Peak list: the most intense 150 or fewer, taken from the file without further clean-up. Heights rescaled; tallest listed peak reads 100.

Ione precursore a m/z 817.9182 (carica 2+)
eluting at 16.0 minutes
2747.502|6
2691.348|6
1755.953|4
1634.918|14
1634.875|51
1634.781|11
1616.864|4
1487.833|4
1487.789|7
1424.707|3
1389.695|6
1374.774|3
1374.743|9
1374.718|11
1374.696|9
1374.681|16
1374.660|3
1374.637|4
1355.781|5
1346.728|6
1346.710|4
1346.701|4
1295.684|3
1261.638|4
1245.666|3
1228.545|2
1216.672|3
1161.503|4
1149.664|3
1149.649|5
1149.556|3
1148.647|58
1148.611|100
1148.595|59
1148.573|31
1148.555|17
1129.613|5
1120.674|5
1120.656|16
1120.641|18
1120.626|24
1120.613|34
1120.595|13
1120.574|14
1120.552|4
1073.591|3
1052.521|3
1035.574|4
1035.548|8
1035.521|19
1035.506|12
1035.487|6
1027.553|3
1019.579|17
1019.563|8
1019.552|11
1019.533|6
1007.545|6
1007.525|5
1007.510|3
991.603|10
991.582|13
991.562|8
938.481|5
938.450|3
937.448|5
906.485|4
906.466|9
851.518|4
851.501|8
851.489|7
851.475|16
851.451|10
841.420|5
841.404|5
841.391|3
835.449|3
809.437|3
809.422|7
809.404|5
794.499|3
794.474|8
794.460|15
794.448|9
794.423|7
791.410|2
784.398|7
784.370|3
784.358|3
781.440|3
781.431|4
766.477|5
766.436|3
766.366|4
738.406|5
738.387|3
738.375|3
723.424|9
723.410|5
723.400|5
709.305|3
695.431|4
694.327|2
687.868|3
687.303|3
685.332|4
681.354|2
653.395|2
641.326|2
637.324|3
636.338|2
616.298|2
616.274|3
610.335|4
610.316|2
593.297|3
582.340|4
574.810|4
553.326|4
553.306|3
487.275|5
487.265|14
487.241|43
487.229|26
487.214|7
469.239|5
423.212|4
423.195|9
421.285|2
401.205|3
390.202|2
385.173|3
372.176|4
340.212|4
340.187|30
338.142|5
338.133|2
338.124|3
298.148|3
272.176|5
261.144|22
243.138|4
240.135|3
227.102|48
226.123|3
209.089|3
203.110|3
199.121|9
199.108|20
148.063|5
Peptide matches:
1. LPEGRGLAGPAEPELE [98%]
Modified residues: none; Formula: C71H115N19O25; Calculated mass: 1633.8312 Da; Mass error: -5.7 ppm; Backbone bonds with an ion: 12 of 15; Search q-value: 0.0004; Organism: Homo sapiens; Neutral mass: 1633.822 Da; Residues whose order the peaks leave open: L1-P2, G4-R5, P10-A11
Annotated peaks: 148.063 -> y1 | 243.138 -> y2-H2O | 261.144 -> y2 | 340.187 -> b3 | 372.176 -> y3-H2O | 469.239 -> y4-H2O | 487.241 -> y4 | 553.306 -> b5 | 574.810 -> b12++ | 582.340 -> a6 | 593.297 -> b6-NH3 | 610.335 -> b6 | 616.274 -> y5 | 637.324 -> int PAEPEL | 687.868 -> b14++ | 723.410 -> b7 | 766.366 -> y7-H2O | 784.370 -> y7 | 794.448 -> b8 | 809.404 -> p-NH3++ | 841.404 -> y8 | 851.475 -> b9 | 1007.510 -> y10-H2O | 1019.563 -> b11 | 1120.613 -> a12 | 1148.611 -> b12 | 1245.666 -> b13 | 1295.684 -> y13 | 1346.710 -> a14 | 1374.696 -> b14 | 1424.707 -> y14 | 1487.789 -> b15

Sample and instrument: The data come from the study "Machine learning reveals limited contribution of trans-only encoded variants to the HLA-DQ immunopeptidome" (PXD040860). Derived from Homo sapiens. The samples were not digested with a protease. MS used: TripleTOF 5600.